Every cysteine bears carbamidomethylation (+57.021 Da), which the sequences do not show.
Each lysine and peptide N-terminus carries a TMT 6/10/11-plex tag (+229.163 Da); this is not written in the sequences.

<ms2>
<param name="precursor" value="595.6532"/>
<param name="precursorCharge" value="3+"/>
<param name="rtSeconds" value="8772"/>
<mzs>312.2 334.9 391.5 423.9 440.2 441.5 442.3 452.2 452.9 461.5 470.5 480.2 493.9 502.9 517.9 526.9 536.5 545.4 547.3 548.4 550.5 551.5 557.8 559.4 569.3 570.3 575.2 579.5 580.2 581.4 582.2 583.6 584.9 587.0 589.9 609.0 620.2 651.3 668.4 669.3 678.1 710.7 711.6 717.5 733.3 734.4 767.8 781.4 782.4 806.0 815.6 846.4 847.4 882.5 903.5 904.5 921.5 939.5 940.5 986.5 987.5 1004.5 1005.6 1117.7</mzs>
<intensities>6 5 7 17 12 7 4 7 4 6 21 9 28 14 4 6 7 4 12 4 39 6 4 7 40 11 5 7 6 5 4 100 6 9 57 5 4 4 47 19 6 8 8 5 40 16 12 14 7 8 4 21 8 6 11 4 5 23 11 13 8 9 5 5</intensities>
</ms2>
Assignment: TSEWIGTLVEQHR (very strong)
Modified residues: only the fixed ones
Error: -2.4 ppm
Intensity explained: 69%
Bonds covered: 10 of 12
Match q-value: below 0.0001
Measured neutral mass: 1783.938 Da
Order taken from the database: T1-E3
Ions assigned: 589.9 = prec-H2O+++; 668.4 = y5; 733.3 = b4; 569.3 = y4; 550.5 = b8-H2O++; 493.9 = b7-H2O++; 939.5 = y8; 470.5 = y8++; 846.4 = b5; 669.3 = y5 iso1; 423.9 = b5++; 734.4 = b4 iso1; 502.9 = b7++; 781.4 = y6; 986.5 = b7-H2O; 440.2 = y3; 547.3 = b3; 940.5 = y8 iso1; 570.3 = y4 iso1; 903.5 = b6; 1004.5 = b7; 847.4 = b5 iso1; 806.0 = b12++; 987.5 = b7-H2O iso1; 452.2 = b6++; 559.4 = b8++; 782.4 = y6 iso1; 882.5 = y7; 312.2 = y2; 526.9 = y9++; 921.5 = y8-H2O; 1117.7 = b8; 609.0 = b9++; 1005.6 = b7 iso1; 548.4 = b3 iso1; 904.5 = b6 iso1; 651.3 = y5-NH3

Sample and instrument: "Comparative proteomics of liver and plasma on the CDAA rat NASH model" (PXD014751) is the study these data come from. Material from Rattus norvegicus was analysed. Sample conditions: strain: Han Wistar (RjHan:WI); time: 12 weeks on diet; diet: CDAA and CSAA animals mixed in one TMT plex. The peptides come from proteins digested with trypsin. Instrument and fragmentation method: Orbitrap Fusion Lumos, CID. Fragment tolerance: 0.5 m/z.